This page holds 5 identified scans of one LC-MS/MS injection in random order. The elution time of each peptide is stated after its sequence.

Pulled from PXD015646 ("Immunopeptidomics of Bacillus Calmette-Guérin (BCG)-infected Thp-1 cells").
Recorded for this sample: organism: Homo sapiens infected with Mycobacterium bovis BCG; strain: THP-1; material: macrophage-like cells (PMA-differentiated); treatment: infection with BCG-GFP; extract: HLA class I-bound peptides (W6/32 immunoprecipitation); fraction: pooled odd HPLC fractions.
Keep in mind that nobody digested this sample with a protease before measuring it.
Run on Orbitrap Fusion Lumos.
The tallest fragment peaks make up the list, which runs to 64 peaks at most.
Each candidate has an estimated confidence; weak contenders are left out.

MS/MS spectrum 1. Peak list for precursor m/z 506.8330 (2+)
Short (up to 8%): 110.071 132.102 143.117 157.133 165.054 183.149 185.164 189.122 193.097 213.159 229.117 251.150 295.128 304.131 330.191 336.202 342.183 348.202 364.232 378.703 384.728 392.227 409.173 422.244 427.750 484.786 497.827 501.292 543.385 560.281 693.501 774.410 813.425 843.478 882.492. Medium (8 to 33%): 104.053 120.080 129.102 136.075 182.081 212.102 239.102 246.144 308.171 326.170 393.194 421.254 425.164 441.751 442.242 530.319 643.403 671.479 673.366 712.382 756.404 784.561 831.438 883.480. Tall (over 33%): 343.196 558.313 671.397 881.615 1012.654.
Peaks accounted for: 132.10 (y1), 189.12 (y2), 543.39 (y5), 671.48 (y6), 784.56 (y7), 881.62 (y8), 342.18 (b3), 497.83 (precursor-H2O^2), 1012.65 (precursor), 693.50 (internal PIKLKI), 104.05 (imm M)
Candidates:
1. MPIKLKIGL, 0.99
RT (min): 59.8

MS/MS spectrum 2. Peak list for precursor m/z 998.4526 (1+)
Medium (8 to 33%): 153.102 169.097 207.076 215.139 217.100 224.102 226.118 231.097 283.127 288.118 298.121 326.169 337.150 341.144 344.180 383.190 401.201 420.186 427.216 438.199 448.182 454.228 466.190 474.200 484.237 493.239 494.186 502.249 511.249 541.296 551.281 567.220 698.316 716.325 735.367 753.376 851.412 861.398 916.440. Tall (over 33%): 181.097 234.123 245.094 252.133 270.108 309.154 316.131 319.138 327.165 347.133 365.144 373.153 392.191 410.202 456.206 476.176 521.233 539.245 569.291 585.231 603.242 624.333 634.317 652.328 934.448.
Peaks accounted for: 283.13 (y2), 851.41 (y8), 245.09 (b2), 316.13 (b3), 373.15 (b4), 474.20 (b5), 603.24 (b6), 716.33 (b7), 181.10 (b2-CH4SO), 252.13 (b3-CH4SO), 309.15 (b4-CH4SO), 410.20 (b5-CH4SO), 539.25 (b6-CH4SO), 585.23 (b6-H2O), 652.33 (b7-CH4SO), 698.32 (b7-H2O), 753.38 (b8-CH4SO), 217.10 (a2), 934.45 (precursor-CH4SO), 226.12 (internal PAG), 270.11 (internal GTE-H2O), 288.12 (internal GTE), 326.17 (internal TEL-H2O), 327.17 (internal PAGT), 344.18 (internal TEL), 401.20 (internal GTEL), 456.21 (internal PAGTE), 569.29 (internal PAGTEL)
Candidates:
1. M(ox)PAGTELTY, 0.99
RT (min): 53.7

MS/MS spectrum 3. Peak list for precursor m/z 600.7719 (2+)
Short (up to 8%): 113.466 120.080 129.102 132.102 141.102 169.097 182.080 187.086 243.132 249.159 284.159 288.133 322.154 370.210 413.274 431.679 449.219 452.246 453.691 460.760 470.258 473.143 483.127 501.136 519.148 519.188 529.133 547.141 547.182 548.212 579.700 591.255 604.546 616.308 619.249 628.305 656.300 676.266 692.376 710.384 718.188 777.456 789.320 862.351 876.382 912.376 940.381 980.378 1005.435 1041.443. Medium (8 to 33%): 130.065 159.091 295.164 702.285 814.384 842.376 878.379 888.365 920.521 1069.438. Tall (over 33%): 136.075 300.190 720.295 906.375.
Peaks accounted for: 132.10 (y1), 295.16 (y2), 548.21 (b4), 619.25 (b5), 720.30 (b6), 906.38 (b7), 453.69 (b7^2), 1069.44 (b8), 656.30 (b6-CH4SO), 702.29 (b6-H2O), 842.38 (b7-CH4SO), 888.37 (b7-H2O), 1005.44 (b8-CH4SO), 591.26 (a5), 878.38 (a7), 1041.44 (a8), 288.13 (internal TW), 136.08 (imm Y), 159.09 (imm W)
Candidates:
1. RM(ox)DEATWYL, 0.98
RT (min): 65.0

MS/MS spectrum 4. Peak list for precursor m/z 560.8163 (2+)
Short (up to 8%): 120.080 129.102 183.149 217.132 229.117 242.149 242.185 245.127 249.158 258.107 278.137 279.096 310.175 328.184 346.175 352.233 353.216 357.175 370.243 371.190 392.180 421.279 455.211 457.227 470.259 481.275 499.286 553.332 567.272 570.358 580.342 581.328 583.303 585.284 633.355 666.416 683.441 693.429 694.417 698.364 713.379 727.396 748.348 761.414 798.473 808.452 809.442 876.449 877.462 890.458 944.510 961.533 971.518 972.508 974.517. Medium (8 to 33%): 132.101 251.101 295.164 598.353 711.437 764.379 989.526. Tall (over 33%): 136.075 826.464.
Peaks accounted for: 132.10 (y1), 295.16 (y2), 242.19 (b2), 370.24 (b3), 499.29 (b4), 598.35 (b5), 711.44 (b6), 826.46 (b7), 989.53 (b8), 392.18 (y3-H2O), 974.52 (y8-H2O), 352.23 (b3-H2O), 353.22 (b3-NH3), 481.28 (b4-H2O), 580.34 (b5-H2O), 581.33 (b5-NH3), 693.43 (b6-H2O), 694.42 (b6-NH3), 808.45 (b7-H2O), 809.44 (b7-NH3), 971.52 (b8-H2O), 972.51 (b8-NH3), 570.36 (a5), 683.44 (a6), 798.47 (a7), 961.53 (a8), 229.12 (internal EV), 242.15 (internal LQ), 251.10 (internal DY-CO), 258.11 (internal QE), 279.10 (internal DY), 328.18 (internal VLD), 357.18 (internal QEV), 371.19 (internal LQE), 457.23 (internal EVLD), 470.26 (internal LQEV), 136.08 (imm Y)
Candidates:
1. KLQEVLDYL, 0.99
RT (min): 75.6

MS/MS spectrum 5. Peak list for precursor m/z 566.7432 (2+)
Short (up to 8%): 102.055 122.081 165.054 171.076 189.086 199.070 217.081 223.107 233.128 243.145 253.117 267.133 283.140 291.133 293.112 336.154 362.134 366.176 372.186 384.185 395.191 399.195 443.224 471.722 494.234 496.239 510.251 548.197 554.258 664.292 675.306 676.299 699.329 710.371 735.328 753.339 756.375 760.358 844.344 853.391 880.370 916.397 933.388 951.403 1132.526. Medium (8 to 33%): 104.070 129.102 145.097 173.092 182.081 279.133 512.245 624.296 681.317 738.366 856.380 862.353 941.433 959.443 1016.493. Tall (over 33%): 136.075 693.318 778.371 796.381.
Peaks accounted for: 182.08 (y1), 253.12 (y2), 510.25 (y4), 624.30 (y5), 753.34 (y6), 916.40 (y7), 217.08 (b2), 880.37 (b7), 951.40 (b8), 735.33 (y6-H2O), 199.07 (b2-H2O), 362.13 (b3-H2O), 862.35 (b7-H2O), 933.39 (b8-H2O), 102.06 (a1), 189.09 (a2), 372.19 (internal ENK), 443.22 (internal NKEA), 136.08 (imm Y)
Candidates:
1. ESYENKEAY, 0.99
RT (min): 32.4